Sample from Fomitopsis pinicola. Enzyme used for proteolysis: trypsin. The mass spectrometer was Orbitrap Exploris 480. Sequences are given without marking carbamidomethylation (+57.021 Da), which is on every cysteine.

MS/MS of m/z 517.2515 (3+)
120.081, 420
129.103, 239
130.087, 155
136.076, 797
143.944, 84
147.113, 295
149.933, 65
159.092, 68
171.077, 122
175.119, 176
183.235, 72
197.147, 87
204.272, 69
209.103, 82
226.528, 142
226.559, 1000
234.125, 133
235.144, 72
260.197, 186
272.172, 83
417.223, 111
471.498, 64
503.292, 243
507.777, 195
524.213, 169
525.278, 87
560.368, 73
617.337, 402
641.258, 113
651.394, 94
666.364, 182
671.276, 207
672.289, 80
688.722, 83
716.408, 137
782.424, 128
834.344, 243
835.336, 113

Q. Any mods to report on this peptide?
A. No, none.

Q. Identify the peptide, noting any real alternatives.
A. HAEDAFYVVTNAGR 0.99

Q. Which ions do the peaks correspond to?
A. immonium Y = 136.08, immonium F = 120.08, y6 = 617.34, b7 = 834.34, b6 = 671.28, y1 = 175.12, b5 = 524.21, y7 = 716.41, y4 = 417.22, b2 = 209.10

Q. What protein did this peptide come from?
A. Aminomethyltransferase (DAEQUDRAFT_727573, A0A165PW69, Daedalea quercina), residues 88 to 101; it is shared, with other genes numbering 1.

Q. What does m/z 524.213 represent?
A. m/z 524.213 is labelled b5, which refers to the first 5 residues (HAEDA), charge 1+.

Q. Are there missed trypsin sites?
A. The peptide contains none.